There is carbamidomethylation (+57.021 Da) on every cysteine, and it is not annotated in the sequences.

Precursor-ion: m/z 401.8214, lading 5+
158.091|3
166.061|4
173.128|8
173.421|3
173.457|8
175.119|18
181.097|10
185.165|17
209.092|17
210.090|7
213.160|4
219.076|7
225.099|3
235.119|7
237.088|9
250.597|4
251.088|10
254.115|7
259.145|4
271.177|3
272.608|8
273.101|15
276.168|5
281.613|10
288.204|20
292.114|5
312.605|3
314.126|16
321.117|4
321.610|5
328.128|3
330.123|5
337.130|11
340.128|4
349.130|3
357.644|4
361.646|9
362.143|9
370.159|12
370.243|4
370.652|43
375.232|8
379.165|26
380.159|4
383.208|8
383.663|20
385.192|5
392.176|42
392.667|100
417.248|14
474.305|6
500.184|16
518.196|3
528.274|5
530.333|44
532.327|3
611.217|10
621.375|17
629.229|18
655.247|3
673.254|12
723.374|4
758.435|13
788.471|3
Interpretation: LVIPHGSGVYSHHFVVTR
Confidence: high
Modified residues: none
Formula: C93H141N27O23
Explained intensity: 14%
Backbone bonds with an ion: 9 of 17
Protein match: L-rhamnonate dehydratase (HMPREF0397_0445, D5RB60)
Location: 316-333
Taxon: Fusobacterium nucleatum
Observed mass: 2004.071 Da
Marked peaks: 158.09 [y1-NH3], 175.12 [y1], 185.17 [a2], 213.16 [b2], 259.15 [y2-NH3], 276.17 [y2], 375.23 [y3], 474.31 [y4], 528.27 [y14^3], 621.38 [y5], 723.37 [y13^2], 758.44 [y6]

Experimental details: Source organism: Fusobacterium nucleatum subsp. nucleatum ATCC 23726. Proteins were subjected to digestion with trypsin. Peptides were fragmented with HCD and the spectra were recorded on Orbitrap Fusion.